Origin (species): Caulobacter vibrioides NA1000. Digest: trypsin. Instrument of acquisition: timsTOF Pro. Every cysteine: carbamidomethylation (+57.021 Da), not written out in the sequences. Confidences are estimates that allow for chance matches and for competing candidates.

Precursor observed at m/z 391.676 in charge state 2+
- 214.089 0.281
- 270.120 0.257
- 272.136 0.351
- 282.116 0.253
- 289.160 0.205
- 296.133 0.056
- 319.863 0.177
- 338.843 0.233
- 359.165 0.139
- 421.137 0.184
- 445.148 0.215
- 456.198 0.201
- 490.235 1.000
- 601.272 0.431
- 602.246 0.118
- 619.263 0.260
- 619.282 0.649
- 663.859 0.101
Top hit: YEGGSNR (strong)
PTMs: none; Chemical formula: C31H47N11O13; Theoretical neutral mass: 781.3355 Da; Explained intensity: 57%; Cleavages seen: 3 of 6; Protein: HipB-family transcriptional regulator (CCNA_02755, A0A0H3CBD7); Residues: 46-52; Precursor neutral mass: 781.337 Da; Order not fixed by the main ion series: G3-S5, N6-R7
Identified fragments:
- 214.089 0.281 ?
- 270.120 0.257 ?
- 272.136 0.351 y(2)-NH3
- 282.116 0.253 ?
- 289.160 0.205 y(2)
- 296.133 0.056 ?
- 319.863 0.177 ?
- 338.843 0.233 ?
- 359.165 0.139 y(3)-NH3
- 421.137 0.184 ?
- 445.148 0.215 ?
- 456.198 0.201 ?
- 490.235 1.000 y(5)
- 601.272 0.431 y(6)-H2O
- 602.246 0.118 y(6)-NH3
- 619.263 0.260 ?
- 619.282 0.649 y(6)
- 663.859 0.101 ?